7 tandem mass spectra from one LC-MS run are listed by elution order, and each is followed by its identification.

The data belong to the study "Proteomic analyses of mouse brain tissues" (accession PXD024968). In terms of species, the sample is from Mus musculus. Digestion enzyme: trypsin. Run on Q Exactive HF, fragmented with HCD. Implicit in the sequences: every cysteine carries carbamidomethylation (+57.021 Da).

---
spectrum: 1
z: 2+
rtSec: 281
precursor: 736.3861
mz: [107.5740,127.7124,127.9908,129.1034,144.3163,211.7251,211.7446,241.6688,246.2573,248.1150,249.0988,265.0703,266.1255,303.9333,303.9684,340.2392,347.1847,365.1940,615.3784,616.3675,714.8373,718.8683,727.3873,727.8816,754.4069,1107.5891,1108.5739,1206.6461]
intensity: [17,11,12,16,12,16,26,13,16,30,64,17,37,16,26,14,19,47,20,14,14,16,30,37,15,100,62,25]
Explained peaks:
- y5, 615.3784
- y9, 1107.5891
- y10, 1206.6461
- b2, 266.1255
- b3, 365.1940
- y1-18, 129.1034
- b2-18, 248.1150
- b2-17, 249.0988
- b3-18, 347.1847
- p-18^2+, 727.3873
- p-17^2+, 727.8816
Call: QHVPEEHPKDKK - 90%
Mods: none | Monoisotopic mass: 1470.7579 Da | Order not shown by the fragments: Q1-H2, P4-H7, P8-K12

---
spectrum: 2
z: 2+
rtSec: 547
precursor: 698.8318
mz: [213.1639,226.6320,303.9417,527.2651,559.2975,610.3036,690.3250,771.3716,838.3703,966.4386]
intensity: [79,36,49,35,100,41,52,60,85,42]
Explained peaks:
- y5, 559.2975
- y7, 771.3716
- b8, 838.3703
- b9, 966.4386
- p-17^2+, 690.3250
Call: GGPREEPDQAQGR - 90%
Mods: none | Monoisotopic mass: 1395.6491 Da | Order not shown by the fragments: G1-E6, P7-D8, A10-R13

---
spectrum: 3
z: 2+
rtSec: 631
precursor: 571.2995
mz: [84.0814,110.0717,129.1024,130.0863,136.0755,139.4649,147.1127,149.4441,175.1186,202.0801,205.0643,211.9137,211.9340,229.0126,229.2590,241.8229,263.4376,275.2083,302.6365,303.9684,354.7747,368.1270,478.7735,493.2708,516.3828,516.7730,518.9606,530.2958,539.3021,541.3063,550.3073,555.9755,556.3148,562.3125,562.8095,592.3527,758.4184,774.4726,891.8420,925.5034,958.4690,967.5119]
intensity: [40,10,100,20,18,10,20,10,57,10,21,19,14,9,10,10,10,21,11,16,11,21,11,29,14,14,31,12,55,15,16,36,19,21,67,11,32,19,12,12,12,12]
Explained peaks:
- y1, 147.1127
- y2, 275.2083
- y4, 516.3828
- y6, 774.4726
- b2, 205.0643
- b3, 368.1270
- y1-18, 129.1024
- y1-17, 130.0863
- p-64^2+, 539.3021
- K-17 immonium, 84.0814
- Y immonium, 136.0755
Call: M(+15.99)GYEELKKK - 99%
Mods: oxidation on M1 | Monoisotopic mass: 1140.5849 Da | Order not shown by the fragments: M1-G2, L6-K7

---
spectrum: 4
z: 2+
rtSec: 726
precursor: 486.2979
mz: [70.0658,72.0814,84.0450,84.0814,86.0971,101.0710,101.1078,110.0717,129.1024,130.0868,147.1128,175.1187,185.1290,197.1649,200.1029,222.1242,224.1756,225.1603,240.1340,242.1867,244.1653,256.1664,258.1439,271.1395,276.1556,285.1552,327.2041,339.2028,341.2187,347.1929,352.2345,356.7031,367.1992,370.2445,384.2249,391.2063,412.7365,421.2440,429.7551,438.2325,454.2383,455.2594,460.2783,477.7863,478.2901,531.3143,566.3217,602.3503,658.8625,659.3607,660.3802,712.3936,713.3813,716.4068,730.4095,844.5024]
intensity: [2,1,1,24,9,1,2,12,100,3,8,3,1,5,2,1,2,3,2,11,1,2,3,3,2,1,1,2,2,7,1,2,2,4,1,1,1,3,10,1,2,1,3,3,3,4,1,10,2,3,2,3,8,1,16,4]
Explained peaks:
- y1, 147.1128
- y2, 276.1556
- y3, 347.1929
- y4, 460.2783
- y5, 531.3143
- y6, 602.3503
- y7, 730.4095
- y8^2+, 429.7551
- b2, 242.1867
- b3, 370.2445
- y1-18, 129.1024
- y1-17, 130.0868
- y2-18, 258.1439
- y7-18, 712.3936
- y7-17, 713.3813
- y7-18^2+, 356.7031
- y8-17^2+, 421.2440
- b2-18, 224.1756
- b2-17, 225.1603
- b3-18, 352.2345
- p-17^2+, 477.7863
- AAI internal, 256.1664
- QAA internal, 271.1395
- AAIA internal, 327.2041
- QAAI internal, 384.2249
- E-18 immonium, 84.0450
- K-17 immonium, 84.0814
- L/I immonium, 86.0971
- Q immonium, 101.0710
- K immonium, 101.1078
Call: LKQAAIAEK - 99%
Mods: none | Monoisotopic mass: 970.5811 Da | Order not shown by the fragments: none

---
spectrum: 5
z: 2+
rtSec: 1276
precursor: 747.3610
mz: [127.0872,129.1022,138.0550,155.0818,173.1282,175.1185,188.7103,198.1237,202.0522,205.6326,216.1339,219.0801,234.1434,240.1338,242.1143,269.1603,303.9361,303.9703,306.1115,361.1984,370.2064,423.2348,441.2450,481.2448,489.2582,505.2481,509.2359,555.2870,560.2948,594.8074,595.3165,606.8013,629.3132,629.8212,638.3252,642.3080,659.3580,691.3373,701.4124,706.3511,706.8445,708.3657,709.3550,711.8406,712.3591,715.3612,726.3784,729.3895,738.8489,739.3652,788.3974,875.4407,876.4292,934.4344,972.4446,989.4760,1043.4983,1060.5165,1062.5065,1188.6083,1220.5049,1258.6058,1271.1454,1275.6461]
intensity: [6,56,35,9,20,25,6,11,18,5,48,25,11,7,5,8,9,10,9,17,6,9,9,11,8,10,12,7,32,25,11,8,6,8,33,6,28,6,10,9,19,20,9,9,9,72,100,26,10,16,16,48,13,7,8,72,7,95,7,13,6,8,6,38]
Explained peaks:
- y1, 175.1185
- y2, 361.1984
- y3, 489.2582
- y4, 560.2948
- y5, 659.3580
- y6, 788.3974
- y7, 875.4407
- y8, 989.4760
- y9, 1060.5165
- y10, 1188.6083
- y10^2+, 594.8074
- y11, 1275.6461
- y11^2+, 638.3252
- y12^2+, 711.8406
- b2, 219.0801
- b3, 306.1115
- b5, 505.2481
- b9, 934.4344
- y8-17, 972.4446
- y9-17, 1043.4983
- y11-17, 1258.6058
- y11-18^2+, 629.3132
- y11-17^2+, 629.8212
- b2-64, 155.0818
- b3-64, 242.1143
- b4-64, 370.2064
- b5-64, 441.2450
- b6-64, 555.2870
- p-64^2+, 715.3612
- p-17^2+, 738.8489
- SK-18 internal, 198.1237
- SK internal, 216.1339
Call: AM(+15.99)SKANSEVAQWR - 99%
Mods: oxidation on M2 | Monoisotopic mass: 1492.7093 Da | Order not shown by the fragments: none

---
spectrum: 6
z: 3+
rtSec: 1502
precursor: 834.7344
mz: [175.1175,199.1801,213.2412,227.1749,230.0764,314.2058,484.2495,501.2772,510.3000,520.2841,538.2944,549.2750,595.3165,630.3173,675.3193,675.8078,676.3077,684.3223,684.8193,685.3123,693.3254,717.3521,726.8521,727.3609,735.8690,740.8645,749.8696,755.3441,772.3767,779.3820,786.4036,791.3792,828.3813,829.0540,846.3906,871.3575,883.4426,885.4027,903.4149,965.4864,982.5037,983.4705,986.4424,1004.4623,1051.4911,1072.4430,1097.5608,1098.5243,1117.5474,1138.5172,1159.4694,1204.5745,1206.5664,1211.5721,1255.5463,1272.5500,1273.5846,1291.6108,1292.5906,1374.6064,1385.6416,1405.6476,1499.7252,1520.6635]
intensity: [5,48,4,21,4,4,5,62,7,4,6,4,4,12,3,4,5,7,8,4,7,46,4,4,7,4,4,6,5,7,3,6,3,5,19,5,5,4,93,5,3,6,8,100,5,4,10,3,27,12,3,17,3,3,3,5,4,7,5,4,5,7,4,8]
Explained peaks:
- y1, 175.1175
- y4, 501.2772
- y5, 630.3173
- y6, 717.3521
- y7, 846.3906
- y8, 903.4149
- y9, 1004.4623
- y10, 1117.5474
- y11, 1204.5745
- y12, 1291.6108
- y13, 1405.6476
- y14, 1520.6635
- y19^2+, 1051.4911
- y21^2+, 1138.5172
- b2, 227.1749
- b3, 314.2058
- b5, 538.2944
- b6, 595.3165
- b7, 755.3441
- b8, 883.4426
- b9, 982.5037
- b10^2+, 549.2750
- b11, 1211.5721
- b13, 1385.6416
- b13^2+, 693.3254
- b14^2+, 749.8696
- y4-17, 484.2495
- y7-18, 828.3813
- y8-18, 885.4027
- y9-18, 986.4424
- y12-18, 1273.5846
- b5-18, 520.2841
- b9-17, 965.4864
- b13-18^2+, 684.3223
- b13-17^2+, 684.8193
- b14-18^2+, 740.8645
- b15-18^2+, 791.3792
- a2, 199.1801
- a5, 510.3000
- p-17^3+, 829.0540
- DN internal, 230.0764
Call: IISSHGCKVDNSSLTGESEPQTR - 99%
Mods: only the fixed ones | Monoisotopic mass: 2501.1816 Da | Order not shown by the fragments: P20-T22

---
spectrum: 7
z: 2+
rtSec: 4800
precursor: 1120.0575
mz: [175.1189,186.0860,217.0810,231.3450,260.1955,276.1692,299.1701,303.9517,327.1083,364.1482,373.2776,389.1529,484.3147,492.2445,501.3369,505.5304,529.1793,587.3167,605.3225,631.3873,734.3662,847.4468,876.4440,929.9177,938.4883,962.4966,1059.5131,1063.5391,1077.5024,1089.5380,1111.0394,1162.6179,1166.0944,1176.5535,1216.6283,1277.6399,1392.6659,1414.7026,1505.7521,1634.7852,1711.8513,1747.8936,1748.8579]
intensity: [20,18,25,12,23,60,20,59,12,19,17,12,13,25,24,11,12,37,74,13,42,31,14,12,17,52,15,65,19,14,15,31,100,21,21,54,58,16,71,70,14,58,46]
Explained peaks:
- y2, 260.1955
- y3, 373.2776
- y4, 501.3369
- y9, 1063.5391
- y10, 1162.6179
- y12, 1392.6659
- y13, 1505.7521
- y14, 1634.7852
- y15, 1747.8936
- y16^2+, 938.4883
- b2, 217.0810
- b3, 364.1482
- b4, 492.2445
- b5, 605.3225
- b6, 734.3662
- b7, 847.4468
- b8, 962.4966
- b9, 1077.5024
- b10, 1176.5535
- b11, 1277.6399
- y4-17, 484.3147
- b5-18, 587.3167
- b9-18, 1059.5131
- p-18^2+, 1111.0394
- FK internal, 276.1692
Call: SEFKLELDDVTSNMEQIIK - 99%
Mods: none | Monoisotopic mass: 2238.1090 Da | Order not shown by the fragments: S1-E2, S12-E15, I18-K19